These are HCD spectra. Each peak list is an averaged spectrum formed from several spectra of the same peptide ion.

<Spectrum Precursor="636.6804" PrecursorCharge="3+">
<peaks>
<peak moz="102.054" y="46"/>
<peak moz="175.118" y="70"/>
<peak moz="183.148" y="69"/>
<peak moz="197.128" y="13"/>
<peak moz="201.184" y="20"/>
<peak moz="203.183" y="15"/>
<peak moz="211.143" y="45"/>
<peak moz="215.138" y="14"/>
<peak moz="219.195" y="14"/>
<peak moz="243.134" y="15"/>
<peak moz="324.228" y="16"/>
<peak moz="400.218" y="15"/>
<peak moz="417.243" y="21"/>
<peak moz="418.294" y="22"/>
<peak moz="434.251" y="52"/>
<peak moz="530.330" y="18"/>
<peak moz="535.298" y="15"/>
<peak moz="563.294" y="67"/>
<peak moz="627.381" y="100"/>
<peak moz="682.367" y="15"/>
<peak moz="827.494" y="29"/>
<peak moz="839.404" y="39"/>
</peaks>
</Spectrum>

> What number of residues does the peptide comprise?
A total of 13 residues.

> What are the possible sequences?
(itraq8)-EEFEEISIPILER (0.99)

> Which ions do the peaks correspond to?
102.05 is imm. E, 175.12 is y1, 183.15 is internal-IP-CO, 211.14 is internal-IP, 215.14 is internal-EI-CO, 243.13 is internal-EI, 324.23 is internal-IPI, 400.22 is y3-NH3, 417.24 is y3, 434.25 is b1, 530.33 is y4, 563.29 is b2, 627.38 is y5, 682.37 is a3, 827.49 is y7, 839.40 is b4

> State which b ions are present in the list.
b1, b2 and b4.